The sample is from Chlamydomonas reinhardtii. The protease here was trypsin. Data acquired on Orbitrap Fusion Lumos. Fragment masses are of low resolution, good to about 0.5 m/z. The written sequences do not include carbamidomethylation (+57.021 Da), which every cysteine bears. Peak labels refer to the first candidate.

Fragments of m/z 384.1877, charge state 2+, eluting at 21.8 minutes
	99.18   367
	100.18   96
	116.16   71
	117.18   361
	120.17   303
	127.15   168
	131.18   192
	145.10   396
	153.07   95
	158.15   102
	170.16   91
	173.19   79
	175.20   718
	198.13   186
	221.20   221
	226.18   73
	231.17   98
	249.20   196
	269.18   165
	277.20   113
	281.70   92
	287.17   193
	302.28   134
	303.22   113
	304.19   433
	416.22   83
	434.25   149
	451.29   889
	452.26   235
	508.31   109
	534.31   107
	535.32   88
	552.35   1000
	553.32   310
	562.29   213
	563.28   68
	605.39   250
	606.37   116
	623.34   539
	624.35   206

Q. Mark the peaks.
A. [(117.18, "a2"), (120.17, "imm F"), (127.15, "b2-H2O"), (145.10, "b2"), (158.15, "y1-NH3"), (175.20, "y1"), (198.13, "b3-H2O"), (287.17, "y2-NH3"), (304.19, "y2"), (434.25, "y3-NH3"), (451.29, "y3"), (452.26, "y3 isotope"), (534.31, "y4-H2O"), (552.35, "y4"), (553.32, "y4 isotope"), (605.39, "y5-H2O"), (623.34, "y5"), (624.35, "y5 isotope")]

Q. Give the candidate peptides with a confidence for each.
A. GSATFER [near certain]

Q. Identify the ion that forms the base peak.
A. The peak at m/z 552.35 belongs to y4, i.e. the last 4 residues (TFER), charge 1+.